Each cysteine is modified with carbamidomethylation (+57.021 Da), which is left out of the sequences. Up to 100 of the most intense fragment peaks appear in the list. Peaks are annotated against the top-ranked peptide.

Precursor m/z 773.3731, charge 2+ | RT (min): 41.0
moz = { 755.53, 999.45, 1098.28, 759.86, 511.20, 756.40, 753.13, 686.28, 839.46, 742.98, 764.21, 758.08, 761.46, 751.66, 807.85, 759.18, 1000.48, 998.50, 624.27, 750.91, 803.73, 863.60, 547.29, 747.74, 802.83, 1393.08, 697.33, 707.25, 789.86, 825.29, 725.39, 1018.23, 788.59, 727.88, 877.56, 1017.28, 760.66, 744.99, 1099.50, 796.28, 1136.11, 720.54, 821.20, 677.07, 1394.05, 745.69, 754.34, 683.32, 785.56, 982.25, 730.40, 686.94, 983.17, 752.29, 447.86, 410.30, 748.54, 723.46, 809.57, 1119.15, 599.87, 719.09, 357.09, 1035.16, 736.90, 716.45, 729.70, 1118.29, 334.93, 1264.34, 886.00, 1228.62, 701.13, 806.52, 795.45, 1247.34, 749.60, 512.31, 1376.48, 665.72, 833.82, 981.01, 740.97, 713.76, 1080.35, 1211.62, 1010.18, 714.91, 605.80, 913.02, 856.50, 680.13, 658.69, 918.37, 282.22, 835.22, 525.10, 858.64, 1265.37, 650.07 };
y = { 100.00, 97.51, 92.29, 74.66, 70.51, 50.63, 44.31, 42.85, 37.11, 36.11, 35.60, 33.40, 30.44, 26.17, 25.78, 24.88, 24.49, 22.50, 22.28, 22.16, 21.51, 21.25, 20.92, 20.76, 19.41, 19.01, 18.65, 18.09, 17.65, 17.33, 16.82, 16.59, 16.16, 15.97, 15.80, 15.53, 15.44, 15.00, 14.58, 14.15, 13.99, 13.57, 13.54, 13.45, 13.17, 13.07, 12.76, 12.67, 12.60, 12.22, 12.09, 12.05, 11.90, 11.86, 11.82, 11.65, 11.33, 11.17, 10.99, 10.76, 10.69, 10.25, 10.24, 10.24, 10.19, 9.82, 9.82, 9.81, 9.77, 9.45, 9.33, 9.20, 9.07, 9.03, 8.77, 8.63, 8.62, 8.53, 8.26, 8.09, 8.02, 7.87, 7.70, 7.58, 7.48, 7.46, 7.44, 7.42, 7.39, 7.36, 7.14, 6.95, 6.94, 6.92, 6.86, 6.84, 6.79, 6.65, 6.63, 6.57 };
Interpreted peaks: 282.22 y2 +EK[Label:13C(6)], 410.30 y3 +Q, 511.20 y4 +T, 624.27 y5 +L, 725.39 y6 +T, 839.46 y7 +N, 999.45 y8 +C, 1098.28 y9 +V, 1211.62 y10 +I, 686.28 y11++ +C, 334.93 b3 +SSC, 547.29 b5 +IV, 707.25 b6 +C, 821.20 b7 +N, 1264.34 b11, 1080.35 y9-H2O, 1376.48 b12-NH3, 764.21 prec-H2O++, 512.31 y4 M+1, 1000.48 y8 M+1, 1265.37 b11 M+1
Ranking:
  SSCIVCNTLTQEK[Label:13C(6)] (prob. 99%)
PTMs: a heavy SILAC label on K13; Chemical formula: C55[13C]6H106N18O24S2; Monoisotopic mass: 1544.7270 Da; Precursor mass error: +3.0 ppm; Cleavages seen: 10 of 12; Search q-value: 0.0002; Taxon: Mus musculus; Precursor neutral mass: 1544.732 Da

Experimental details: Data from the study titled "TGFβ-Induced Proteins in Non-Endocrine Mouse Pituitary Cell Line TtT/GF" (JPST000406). Sampled organism(s): Mus musculus. Recorded for this sample: strain: TtT/GF; material: cultured cells; silac mix: vehicle (light) and SB431542 TGFβ receptor I inhibitor (heavy); fraction: fraction 10. Protease for the digest: trypsin. Data were collected on LTQ Orbitrap. MS2 resolution: low (0.5 m/z tolerance).